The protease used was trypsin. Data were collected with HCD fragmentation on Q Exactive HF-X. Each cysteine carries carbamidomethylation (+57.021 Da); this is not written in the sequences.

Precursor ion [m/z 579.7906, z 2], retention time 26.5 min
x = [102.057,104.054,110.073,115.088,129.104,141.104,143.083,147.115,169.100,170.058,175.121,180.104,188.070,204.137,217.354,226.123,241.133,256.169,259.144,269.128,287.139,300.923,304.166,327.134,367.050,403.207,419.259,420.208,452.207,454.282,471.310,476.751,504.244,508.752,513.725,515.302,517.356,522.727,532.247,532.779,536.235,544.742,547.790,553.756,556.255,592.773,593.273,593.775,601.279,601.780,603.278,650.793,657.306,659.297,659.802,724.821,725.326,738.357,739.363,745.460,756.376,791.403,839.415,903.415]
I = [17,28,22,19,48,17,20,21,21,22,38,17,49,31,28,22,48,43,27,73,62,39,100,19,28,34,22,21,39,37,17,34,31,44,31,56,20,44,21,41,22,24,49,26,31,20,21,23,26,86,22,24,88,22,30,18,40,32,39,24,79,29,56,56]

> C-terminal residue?
Arginine (R).

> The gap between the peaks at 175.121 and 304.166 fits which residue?
The residue matching the gap of 129.045 is glutamate (E), residue mass 129.043.

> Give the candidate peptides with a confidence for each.
AAIM(+15.99)VTHDER [0.99]

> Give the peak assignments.
| m/z | ion |
|---|---|
| 102.057 | E immonium |
| 104.054 | M immonium |
| 110.073 | H immonium |
| 115.088 | a2 |
| 143.083 | b2 |
| 175.121 | y1 |
| 256.169 | b3 |
| 287.139 | y2-NH3 |
| 304.166 | y2 |
| 403.207 | b4 |
| 420.208 | y7-CH4SO 2+ |
| 452.207 | y7 2+ |
| 476.751 | y8-CH4SO 2+ |
| 508.752 | y8 2+ |
| 547.790 | parent-CH4SO 2+ |
| 556.255 | y4 |
| 657.306 | y5 |
| 738.357 | y6-H2O |
| 756.376 | y6 |
| 839.415 | y7-CH4SO |
| 903.415 | y7 |